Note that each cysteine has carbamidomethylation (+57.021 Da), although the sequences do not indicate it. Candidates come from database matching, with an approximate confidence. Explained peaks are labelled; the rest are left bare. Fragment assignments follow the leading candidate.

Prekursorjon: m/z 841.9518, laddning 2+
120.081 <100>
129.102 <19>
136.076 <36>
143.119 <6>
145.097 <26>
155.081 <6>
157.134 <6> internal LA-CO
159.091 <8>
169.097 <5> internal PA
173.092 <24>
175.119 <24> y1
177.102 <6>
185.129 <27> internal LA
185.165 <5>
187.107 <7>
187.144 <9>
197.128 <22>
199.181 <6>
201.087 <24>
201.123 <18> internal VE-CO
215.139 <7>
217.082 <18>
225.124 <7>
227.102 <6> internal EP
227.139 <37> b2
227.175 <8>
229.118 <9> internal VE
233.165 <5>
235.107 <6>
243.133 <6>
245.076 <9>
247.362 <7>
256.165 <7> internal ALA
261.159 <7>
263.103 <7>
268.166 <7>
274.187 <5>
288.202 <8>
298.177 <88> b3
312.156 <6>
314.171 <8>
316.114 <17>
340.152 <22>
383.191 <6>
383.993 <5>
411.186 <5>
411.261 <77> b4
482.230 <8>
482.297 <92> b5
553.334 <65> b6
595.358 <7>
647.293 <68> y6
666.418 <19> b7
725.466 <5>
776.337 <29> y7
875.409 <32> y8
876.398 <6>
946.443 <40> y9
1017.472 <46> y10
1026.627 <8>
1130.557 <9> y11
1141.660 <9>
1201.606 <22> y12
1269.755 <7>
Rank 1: (+42.01)-ALALAALAAVEPACGSR (0.99)
PTMs: acetylation on the N-terminus
Matched intensity: 58%
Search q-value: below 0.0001
Source protein: NEDD4 family-interacting protein 1 (NDFIP1, Q9BT67)
Protein positions: 2-18
Measured neutral mass: 1681.889 Da
Residues whose order the peaks leave open: A1-L2, P12-S16

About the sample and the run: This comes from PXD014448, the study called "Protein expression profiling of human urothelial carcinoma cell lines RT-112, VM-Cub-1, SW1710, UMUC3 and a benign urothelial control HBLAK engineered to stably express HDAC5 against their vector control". Material from Homo sapiens was analysed. The sample: strain: RT-112; material: cultured cells; genotype: empty vector control; health: urothelial carcinoma; medium: DMEM GlutaMAX with 10% fetal calf serum. Cleavage enzyme: trypsin. Spectra from Q Exactive, fragmentation method HCD.